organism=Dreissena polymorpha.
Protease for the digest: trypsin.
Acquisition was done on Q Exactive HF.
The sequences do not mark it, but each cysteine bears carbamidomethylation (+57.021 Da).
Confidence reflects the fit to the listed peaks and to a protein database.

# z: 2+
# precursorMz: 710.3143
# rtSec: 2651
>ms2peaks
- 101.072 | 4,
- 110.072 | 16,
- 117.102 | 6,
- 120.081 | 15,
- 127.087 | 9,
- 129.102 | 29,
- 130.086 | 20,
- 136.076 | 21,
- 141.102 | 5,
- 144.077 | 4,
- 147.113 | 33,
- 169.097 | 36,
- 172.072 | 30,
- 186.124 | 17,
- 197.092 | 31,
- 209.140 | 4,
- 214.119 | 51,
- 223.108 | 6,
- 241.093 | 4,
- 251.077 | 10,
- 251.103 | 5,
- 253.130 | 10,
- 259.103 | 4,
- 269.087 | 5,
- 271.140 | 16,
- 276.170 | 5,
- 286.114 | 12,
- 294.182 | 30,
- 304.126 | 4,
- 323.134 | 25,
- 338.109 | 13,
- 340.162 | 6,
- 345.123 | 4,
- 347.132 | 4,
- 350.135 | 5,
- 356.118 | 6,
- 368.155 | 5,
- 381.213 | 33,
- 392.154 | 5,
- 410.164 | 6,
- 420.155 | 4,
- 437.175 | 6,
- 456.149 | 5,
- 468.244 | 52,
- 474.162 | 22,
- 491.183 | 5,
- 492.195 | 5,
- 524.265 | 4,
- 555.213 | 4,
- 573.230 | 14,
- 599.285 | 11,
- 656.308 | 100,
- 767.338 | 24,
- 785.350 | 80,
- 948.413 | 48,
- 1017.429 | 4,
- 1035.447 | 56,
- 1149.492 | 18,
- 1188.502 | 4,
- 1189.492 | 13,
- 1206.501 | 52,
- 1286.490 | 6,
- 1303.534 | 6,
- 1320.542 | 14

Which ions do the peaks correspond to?
147.113 is y1, 294.182 is y2, 381.213 is y3, 468.244 is y4, 599.285 is y5, 656.308 is y6, 785.350 is y7, 948.413 is y8, 1035.447 is y9, 1149.492 is y10, 1206.501 is y11, 1320.542 is y12, 214.119 is b2, 271.140 is b3, 129.102 is y1-H2O, 130.086 is y1-NH3, 276.170 is y2-H2O, 767.338 is y7-H2O, 1017.429 is y9-H2O, 1188.502 is y11-H2O, 1189.492 is y11-NH3, 1303.534 is y12-NH3, 197.092 is b2-NH3, 253.130 is b3-H2O, 368.155 is b4-NH3, 186.124 is a2, 144.077 is NG-CO internal, 172.072 is NG internal, 223.108 is SY-CO internal, 241.093 is GNS-H2O internal, 251.103 is SY internal, 259.103 is GNS internal, 286.114 is NGN internal, 350.135 is YEG internal, 120.081 is immonium F, 136.076 is immonium Y

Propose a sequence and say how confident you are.
#1 VNGNSYEGMSSFK | 99%